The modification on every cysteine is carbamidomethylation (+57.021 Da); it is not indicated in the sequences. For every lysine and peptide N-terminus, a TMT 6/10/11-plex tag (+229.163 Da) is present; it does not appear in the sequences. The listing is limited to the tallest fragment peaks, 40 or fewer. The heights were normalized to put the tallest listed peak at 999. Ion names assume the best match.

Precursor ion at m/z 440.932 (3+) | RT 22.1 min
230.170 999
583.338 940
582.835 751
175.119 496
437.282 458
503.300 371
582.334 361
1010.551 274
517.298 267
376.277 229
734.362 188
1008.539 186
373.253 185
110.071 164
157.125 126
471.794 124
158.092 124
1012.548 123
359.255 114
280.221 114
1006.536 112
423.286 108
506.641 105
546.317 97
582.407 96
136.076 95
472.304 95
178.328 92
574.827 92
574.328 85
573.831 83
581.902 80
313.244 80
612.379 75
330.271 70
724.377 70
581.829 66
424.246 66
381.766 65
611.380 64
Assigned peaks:
ion	m/z
y1	175.12
y6	734.36
b3^2	373.25
b4^2	437.28
b5^2	517.30
y1-NH3	158.09
cleaved tag	230.17
Leading candidate: KSAQCLR (confident)
Modifications: only the fixed ones
Formula: C50[13C]8H103N15[15N]2O15S
Backbone bonds with an ion: 5 of 6
Protein: Antileukoproteinase (SLPI, P03973)
Location: 39-45
Protein's organism: Homo sapiens
Neutral mass: 1319.774 Da
Stretches of unproven order: S2-A3

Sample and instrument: Material from Homo sapiens was analysed. Conditions of this sample: material: cultured cells. Proteolytic enzyme: trypsin. These are HCD spectra acquired on Orbitrap Fusion Lumos.